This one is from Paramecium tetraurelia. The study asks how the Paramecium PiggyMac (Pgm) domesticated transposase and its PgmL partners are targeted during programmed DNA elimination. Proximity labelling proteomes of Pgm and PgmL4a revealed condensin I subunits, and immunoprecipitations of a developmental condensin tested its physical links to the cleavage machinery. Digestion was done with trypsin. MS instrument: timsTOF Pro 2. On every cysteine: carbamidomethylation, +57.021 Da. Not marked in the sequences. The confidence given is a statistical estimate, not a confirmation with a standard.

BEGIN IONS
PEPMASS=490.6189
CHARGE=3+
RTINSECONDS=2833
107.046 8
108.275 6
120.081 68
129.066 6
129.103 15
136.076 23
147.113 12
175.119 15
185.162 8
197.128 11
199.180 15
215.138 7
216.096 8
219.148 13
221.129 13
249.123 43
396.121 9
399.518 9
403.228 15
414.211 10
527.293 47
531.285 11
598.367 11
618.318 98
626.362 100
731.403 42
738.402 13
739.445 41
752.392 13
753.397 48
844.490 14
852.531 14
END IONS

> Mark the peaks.
y1+ +R = 175.12; y3+ +VE = 403.23; y4+ +Q = 531.29; y5+ +S = 618.32; y6+ +L = 731.40; y7+ +L = 844.49; b3+ +RQE = 414.21; b4+ +L = 527.29; b5+ +V = 626.36; b6+ +L = 739.45; b7+ +L = 852.53; a5+ = 598.37; int(SQ) = 216.10

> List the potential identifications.
RQELVLLSQVER 0.99

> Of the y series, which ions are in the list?
y1, y3, y4, y5, y6 and y7.